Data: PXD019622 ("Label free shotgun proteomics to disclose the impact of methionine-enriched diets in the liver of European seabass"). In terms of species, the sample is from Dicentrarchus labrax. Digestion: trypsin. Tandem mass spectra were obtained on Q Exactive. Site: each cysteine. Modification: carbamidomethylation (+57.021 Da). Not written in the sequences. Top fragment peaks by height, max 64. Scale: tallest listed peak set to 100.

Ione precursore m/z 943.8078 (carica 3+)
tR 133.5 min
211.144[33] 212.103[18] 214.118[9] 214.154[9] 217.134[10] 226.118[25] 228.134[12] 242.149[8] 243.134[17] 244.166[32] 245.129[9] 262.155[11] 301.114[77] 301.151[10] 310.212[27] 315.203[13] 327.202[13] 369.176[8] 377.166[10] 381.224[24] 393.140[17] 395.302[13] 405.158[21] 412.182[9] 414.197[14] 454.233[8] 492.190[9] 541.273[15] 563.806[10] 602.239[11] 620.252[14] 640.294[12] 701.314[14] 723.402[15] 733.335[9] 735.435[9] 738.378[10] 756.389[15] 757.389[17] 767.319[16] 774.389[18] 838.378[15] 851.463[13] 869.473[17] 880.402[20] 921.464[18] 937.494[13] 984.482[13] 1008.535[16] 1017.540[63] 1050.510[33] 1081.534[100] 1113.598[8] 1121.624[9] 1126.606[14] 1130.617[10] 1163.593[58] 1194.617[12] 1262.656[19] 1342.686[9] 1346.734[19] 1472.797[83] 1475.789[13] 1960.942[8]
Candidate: ATGAELNVLPFCSQFIPM(ox)EVIDHPK
ID confidence: 90%
PTMs: oxidation on M18
Chemical formula: C127H197N31O38S2
Calculated mass: 2828.3877 Da
Precursor mass error: +4.9 ppm
Bond coverage: 9 of 24
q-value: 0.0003
Source protein: formyltetrahydrofolate dehydrogenase (aldh1l1, A0A8C4HCS5)
Protein positions: 118-142
Species: Dicentrarchus labrax
Observed mass: 2828.402 Da
Assigned peaks: b3-18 at 212.103, y2 at 244.166, b4 at 301.151, int. VLP at 310.212, int. LNV at 327.202, y3 at 381.224, int. PFC at 405.158, b5-18 at 412.182, int. PFCS at 492.190, y9^2+ at 541.273, int. PFCSQ at 620.252, b7-17 at 640.294, int. PM(ox)EVID at 701.314, b8-18 at 738.378, b8 at 756.389, int. PFCSQF at 767.319, b9-18 at 851.463, b9 at 869.473, y8 at 984.482, y9-64 at 1017.540, y9 at 1081.534, b11 at 1113.598, y10-64 at 1130.617, y10 at 1194.617, y16 at 1960.942